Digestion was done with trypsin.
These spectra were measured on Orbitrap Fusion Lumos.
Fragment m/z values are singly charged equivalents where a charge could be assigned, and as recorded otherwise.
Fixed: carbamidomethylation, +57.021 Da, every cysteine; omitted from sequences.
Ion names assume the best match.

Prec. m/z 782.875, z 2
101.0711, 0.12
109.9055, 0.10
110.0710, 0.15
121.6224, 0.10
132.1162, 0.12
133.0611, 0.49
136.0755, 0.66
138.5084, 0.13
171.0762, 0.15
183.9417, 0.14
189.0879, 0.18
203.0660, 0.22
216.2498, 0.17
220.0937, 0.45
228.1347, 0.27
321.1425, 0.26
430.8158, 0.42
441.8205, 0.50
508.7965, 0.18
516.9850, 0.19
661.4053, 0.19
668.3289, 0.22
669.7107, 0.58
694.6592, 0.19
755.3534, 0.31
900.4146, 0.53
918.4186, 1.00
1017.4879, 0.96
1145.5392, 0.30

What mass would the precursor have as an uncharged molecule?
A neutral mass of 1563.735 Da follows from (m/z − 1.00728) × 2.

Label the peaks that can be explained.
133.0611 → y(1)
220.0937 → y(2)
321.1425 → y(3)
755.3534 → b(7)
918.4186 → b(8)
1017.4879 → b(9)
1145.5392 → b(10)
203.0660 → y(2)-NH3
900.4146 → b(8)-H2O
171.0762 → internal TS-H2O
189.0879 → internal TS
228.1347 → internal VQ
101.0711 → imm. Q
110.0710 → imm. H
136.0755 → imm. Y

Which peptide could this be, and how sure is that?
1. IHQM(+15.99)AASYVQVTSN (0.98)

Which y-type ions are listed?
y1, y2 and y3.

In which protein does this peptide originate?
AF4/FMR2 family member 4 (AFF4, Q9UHB7), residues 1089 to 1102.